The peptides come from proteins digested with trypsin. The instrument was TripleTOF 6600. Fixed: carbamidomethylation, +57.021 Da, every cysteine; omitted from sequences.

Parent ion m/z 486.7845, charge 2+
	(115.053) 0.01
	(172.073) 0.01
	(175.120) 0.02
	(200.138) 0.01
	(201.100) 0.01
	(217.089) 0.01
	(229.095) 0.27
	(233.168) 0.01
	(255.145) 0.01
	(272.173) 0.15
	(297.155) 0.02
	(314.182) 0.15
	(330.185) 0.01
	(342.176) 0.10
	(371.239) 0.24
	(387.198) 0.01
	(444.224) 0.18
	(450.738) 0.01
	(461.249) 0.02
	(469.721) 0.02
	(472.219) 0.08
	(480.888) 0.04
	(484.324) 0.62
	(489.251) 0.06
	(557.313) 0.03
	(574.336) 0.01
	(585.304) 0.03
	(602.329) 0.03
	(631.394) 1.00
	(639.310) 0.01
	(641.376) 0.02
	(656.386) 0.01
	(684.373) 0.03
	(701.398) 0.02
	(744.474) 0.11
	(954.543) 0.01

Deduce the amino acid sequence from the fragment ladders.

The precursor's neutral mass is 971.554 Da, given m/z 486.7845 and charge 2+.

Beginning at water plus a proton (19.018), read the y ions from the C-terminus:
y1 175.120: +156.102 = R
y2 272.173: +97.053 = P
y3 371.239: +99.066 = V
y4 484.324: +113.085 = L/I
y5 631.394: +147.070 = F
y6 744.474: +113.080 = L/I
Remaining mass between the last y ion and MH+: 228.09 = a gap consistent with M + P, or N + N

The b ions, taken from the N-terminus, build up from a proton (1.007):
b? 229.095: +228.088 = a gap consistent with M + P, or N + N
b? 342.176: +113.081 = L/I
b? 489.251: +147.075 = F
b? 602.329: +113.078 = L/I
b? 701.398: +99.069 = V
From the final b ion to the full peptide (MH+, water subtracted): 253.15 = a gap consistent with P + R

From these steps alone: [gap 228.088]LFLVPR. Mass does not tell L from I, so L stands for either.

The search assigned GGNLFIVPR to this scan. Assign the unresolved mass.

228.088 Da is GGN, whose residues add up to 228.086.
Whole peptide: calculated 971.555 Da, measured 971.554.

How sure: confident, 99%
Annotation: 631.39 -> y5 | 484.32 -> y4 | 229.10 -> b3 | 371.24 -> y3 | 314.18 -> a4 | 272.17 -> y2 | 744.47 -> y6 | 342.18 -> b4 | 472.22 -> b5-NH3 | 489.25 -> b5 | 585.30 -> b6-NH3 | 602.33 -> b6 | 684.37 -> b7-NH3 | 175.12 -> y1 | 461.25 -> a5 | 701.40 -> b7 | 172.07 -> internal GN | 255.15 -> y2-NH3 | 201.10 -> a3 | 574.34 -> a6